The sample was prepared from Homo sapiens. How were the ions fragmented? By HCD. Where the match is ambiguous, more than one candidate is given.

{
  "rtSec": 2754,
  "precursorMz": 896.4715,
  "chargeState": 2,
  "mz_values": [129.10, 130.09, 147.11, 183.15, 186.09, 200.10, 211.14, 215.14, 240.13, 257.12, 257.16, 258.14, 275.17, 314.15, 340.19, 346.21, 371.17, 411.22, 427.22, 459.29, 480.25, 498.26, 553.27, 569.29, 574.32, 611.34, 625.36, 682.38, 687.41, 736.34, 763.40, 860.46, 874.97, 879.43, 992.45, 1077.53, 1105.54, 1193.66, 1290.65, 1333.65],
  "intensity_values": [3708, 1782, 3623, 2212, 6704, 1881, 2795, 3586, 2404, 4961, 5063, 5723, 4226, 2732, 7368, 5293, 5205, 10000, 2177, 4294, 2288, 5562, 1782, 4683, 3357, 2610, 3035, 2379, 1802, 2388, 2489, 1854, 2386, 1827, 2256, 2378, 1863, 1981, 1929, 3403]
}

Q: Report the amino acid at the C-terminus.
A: Residue: lysine (K).

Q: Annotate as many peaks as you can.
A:
y1-18: 129.10
y1-17: 130.09
y1: 147.11
b2: 186.09
internal AQ: 200.10
b3: 257.12
y2-18: 257.16
y2-17: 258.14
y2: 275.17
b4: 314.15
y3: 346.21
b5: 371.17
y4: 459.29
b11^2+: 553.27
y5: 574.32
y6: 687.41
b8: 736.34
b10: 992.45
b11: 1105.54
y10: 1193.66
b13: 1333.65

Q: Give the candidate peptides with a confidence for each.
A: [Carbamyl]-AAAGGVEHQQLLDLAQK, probability 99%

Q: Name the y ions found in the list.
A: y1, y2, y3, y4, y5, y6 and y10.

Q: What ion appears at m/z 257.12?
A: What appears at m/z 257.12 is b3, namely the first 3 residues (AAA), charge 1+.